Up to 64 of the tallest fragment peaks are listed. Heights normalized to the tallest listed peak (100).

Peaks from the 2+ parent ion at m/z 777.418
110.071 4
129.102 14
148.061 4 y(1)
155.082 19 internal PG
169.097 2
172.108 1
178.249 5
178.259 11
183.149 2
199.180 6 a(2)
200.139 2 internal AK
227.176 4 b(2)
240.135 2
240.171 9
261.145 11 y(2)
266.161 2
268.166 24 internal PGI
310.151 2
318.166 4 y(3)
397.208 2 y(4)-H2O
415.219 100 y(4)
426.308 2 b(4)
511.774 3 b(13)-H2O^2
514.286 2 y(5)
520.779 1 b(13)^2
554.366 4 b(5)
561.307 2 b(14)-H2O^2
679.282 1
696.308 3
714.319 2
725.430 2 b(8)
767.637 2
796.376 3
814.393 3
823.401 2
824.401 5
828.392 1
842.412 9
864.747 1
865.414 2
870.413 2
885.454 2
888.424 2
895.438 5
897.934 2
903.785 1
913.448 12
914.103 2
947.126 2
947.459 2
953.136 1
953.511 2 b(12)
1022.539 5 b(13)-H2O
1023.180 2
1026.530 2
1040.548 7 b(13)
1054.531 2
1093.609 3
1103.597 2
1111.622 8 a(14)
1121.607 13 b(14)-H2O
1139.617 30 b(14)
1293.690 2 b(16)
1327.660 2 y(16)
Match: IIAKQGGGGGGGSVPGIE (very strong, 99%)
Mods: none; Formula: C66H112N20O23; Theoretical neutral mass: 1552.8209 Da; Matched intensity: 67%; Bond coverage: 10 of 17; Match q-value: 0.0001; Observed mass: 1552.821 Da; Stretches of unproven order: A3-K4

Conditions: Material from Homo sapiens was analysed. Digestion was done with Glu-C. The instrument in this experiment was Orbitrap Fusion Lumos; ions were fragmented by HCD.